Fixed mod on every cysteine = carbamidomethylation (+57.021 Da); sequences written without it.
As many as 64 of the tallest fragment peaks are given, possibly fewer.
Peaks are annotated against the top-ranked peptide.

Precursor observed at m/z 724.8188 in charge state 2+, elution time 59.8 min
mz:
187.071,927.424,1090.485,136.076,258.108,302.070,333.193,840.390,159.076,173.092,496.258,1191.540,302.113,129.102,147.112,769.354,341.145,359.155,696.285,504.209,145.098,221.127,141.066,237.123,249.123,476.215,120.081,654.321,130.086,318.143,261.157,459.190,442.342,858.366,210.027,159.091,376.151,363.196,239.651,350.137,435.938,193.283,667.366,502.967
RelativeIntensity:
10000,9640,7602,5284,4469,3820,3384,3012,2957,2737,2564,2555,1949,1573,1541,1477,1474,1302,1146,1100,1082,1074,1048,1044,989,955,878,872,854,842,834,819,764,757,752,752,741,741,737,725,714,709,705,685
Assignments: 187.071 -> b2, 927.424 -> y8, 1090.485 -> y9, 136.076 -> Y immonium, 258.108 -> b3, 333.193 -> y2, 840.390 -> y7, 159.076 -> a2, 173.092 -> internal-AT, 496.258 -> y3, 1191.540 -> y10, 129.102 -> y1-18, 147.112 -> y1, 769.354 -> y6, 341.145 -> b4-18, 359.155 -> b4, 504.209 -> b5-18, 145.098 -> internal-AT-28, 654.321 -> y5, 130.086 -> y1-17, 159.091 -> W immonium
Best hit: GEATYSADSAYWK, confident, 99%
Theoretical neutral mass: 1447.6256 Da; Precursor mass error: -1.7 ppm; Intensity explained: 74%; Bonds covered: 10 of 12; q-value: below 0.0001; Residues whose order the peaks leave open: G1-E2, S9-A10

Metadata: Sample conditions: organism: Liquorilactobacillus hordei; strain: TMW 1.1822; material: whole culture cells; treatment: none (single culture); time: 10 hour; medium: water kefir medium. The protease here was trypsin. Note that the data were acquired on Q Exactive HF with HCD fragmentation.